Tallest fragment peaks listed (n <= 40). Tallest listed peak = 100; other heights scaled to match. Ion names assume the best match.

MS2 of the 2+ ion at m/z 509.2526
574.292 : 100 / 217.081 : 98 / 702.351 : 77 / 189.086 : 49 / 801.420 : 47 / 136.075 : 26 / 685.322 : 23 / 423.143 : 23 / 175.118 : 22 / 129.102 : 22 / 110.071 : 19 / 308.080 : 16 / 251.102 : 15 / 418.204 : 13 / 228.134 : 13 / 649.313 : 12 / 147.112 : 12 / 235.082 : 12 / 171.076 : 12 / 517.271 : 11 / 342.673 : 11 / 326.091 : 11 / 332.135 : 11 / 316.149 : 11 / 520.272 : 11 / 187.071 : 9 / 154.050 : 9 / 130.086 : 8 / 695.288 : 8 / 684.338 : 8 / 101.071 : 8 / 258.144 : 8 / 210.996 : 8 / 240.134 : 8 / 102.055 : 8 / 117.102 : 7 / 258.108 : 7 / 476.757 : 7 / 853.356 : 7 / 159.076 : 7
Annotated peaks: 101.071 = immonium Q | 102.055 = immonium E | 175.118 = y1 | 189.086 = a2 | 217.081 = b2 | 228.134 = int. VQ | 316.149 = b3 | 342.673 = y6-H2O++ | 418.204 = y3 | 517.271 = y4 | 574.292 = y5 | 684.338 = y6-H2O | 685.322 = y6-NH3 | 702.351 = y6 | 801.420 = y7
Top hit: SEVQGVNER (prob. 0.99)
PTMs: none; Formula: C40H68N14O17; Monoisotopic mass: 1016.4887 Da; Error: +1.9 ppm; Bond coverage: 6 of 8; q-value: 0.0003; Source protein: Nesprin-1-like (LOC116308019, A0A6P8J3K3); Protein positions: 7101-7109; Observed mass: 1016.491 Da

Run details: The sample derives from Actinia fragacea. The proteins underwent trypsin digestion. Recorded on Q Exactive HF.